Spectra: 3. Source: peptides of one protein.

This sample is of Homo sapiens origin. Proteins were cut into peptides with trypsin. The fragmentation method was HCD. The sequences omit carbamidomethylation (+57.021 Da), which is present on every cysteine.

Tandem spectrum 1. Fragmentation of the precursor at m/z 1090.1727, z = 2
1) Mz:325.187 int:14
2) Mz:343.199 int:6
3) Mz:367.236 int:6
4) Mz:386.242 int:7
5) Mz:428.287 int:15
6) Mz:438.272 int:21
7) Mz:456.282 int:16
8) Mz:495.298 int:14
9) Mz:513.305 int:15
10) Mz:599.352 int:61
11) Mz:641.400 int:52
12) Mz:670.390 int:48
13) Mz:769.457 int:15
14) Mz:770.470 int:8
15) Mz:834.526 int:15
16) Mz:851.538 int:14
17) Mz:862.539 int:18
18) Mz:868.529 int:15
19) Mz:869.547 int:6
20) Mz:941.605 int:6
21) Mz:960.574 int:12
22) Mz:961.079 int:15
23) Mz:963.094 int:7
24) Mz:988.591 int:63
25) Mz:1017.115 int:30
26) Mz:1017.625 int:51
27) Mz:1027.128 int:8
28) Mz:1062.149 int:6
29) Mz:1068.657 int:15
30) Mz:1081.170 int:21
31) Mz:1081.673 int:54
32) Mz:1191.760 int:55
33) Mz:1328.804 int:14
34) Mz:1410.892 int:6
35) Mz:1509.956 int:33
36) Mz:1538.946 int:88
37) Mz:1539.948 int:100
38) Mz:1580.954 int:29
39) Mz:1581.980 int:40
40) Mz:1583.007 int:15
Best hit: ALASLGKPLHPLLVVAPNQLK
Probability correct: 0.99
Alternatives: -
Matched peaks: 325.19: b4-18, 343.20: b4, 367.24: int VVAP, 386.24: int SLGK, 428.29: a5, 438.27: b5-18, 456.28: b5, 495.30: b6-18, 513.31: b6, 599.35: y5, 641.40: b7, 670.39: y6, 769.46: y7, 851.54: b9, 862.54: y16^2, 868.53: y8, 960.57: b19^2, 961.08: b19^2 13C, 988.59: b10, 1017.12: b20^2, 1017.63: b20^2 13C, 1081.17: precursor-18^2, 1081.67: precursor-17^2, 1191.76: y11, 1328.80: y12, 1410.89: b14, 1509.96: b15, 1538.95: y14, 1539.95: y14 13C

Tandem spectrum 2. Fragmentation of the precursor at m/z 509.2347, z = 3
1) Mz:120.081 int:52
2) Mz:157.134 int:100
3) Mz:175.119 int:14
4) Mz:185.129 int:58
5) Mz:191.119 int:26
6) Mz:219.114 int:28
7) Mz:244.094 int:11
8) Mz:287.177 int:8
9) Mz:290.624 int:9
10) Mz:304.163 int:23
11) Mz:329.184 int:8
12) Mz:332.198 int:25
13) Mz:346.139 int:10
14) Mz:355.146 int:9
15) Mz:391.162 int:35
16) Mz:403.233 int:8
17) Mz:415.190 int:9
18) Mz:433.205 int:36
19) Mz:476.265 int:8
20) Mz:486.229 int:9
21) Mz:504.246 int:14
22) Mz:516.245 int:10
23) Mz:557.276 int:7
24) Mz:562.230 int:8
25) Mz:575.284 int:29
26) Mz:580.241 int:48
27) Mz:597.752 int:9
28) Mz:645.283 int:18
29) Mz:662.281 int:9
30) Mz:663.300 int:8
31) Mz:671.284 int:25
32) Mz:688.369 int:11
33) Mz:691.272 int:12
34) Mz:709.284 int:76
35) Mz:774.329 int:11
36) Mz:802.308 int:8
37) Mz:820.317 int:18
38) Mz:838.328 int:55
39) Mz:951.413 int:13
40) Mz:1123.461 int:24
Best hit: ALFAGDIEEM[+15.9949]EER
Probability correct: 0.99
Alternatives: -
Matched peaks: 120.08: imm(F), 157.13: a2, 175.12: y1, 185.13: b2, 191.12: int FA-28, 219.11: int FA, 244.09: int AGD, 290.62: y4^2, 304.16: y2, 332.20: b3, 346.14: y5-18^2, 355.15: y5^2, 391.16: int FAGD, 403.23: b4, 415.19: y3-18, 433.21: y3, 516.25: y4-64, 557.28: b6-18, 562.23: y9^2, 575.28: b6, 580.24: y4, 597.75: y10^2, 645.28: y5-64, 662.28: y11-18^2, 671.28: y11^2, 688.37: b7, 691.27: y5-18, 709.28: y5, 774.33: y6-64, 820.32: y6-18, 838.33: y6, 951.41: y7, 1123.46: y9

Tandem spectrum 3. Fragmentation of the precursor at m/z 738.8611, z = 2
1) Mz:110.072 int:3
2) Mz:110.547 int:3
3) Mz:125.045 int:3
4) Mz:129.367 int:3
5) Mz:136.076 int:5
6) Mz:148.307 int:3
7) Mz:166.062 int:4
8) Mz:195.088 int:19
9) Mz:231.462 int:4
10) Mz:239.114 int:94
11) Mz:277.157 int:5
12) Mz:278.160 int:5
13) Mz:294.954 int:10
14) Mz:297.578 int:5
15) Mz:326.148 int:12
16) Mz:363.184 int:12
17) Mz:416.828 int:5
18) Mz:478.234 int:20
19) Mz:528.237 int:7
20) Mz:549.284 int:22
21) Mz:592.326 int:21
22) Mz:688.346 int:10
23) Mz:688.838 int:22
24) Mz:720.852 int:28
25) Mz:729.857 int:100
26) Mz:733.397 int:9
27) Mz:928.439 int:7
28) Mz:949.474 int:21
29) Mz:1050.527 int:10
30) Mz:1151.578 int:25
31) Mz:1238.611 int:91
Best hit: THSTTSQ[+0.9840]AISVGMR
Probability correct: 0.99
Alternatives: -
Matched peaks: 110.07: imm(H), 239.11: b2, 326.15: b3, 363.18: y3, 528.24: b5, 549.28: y5, 688.35: y13^2, 729.86: precursor-18^2, 733.40: y7, 928.44: b9, 949.47: y9, 1050.53: y10, 1151.58: y11, 1238.61: y12

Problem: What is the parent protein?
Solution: Zinc phosphodiesterase ELAC protein 2 (ELAC2, Q9BQ52).

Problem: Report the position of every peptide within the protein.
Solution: ALASLGKPLHPLLVVAPNQLK (565-585), THSTTSQAISVGMR (701-714), ALFAGDIEEMEER (769-781).

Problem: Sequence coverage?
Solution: Coverage 6% (48/826 residues).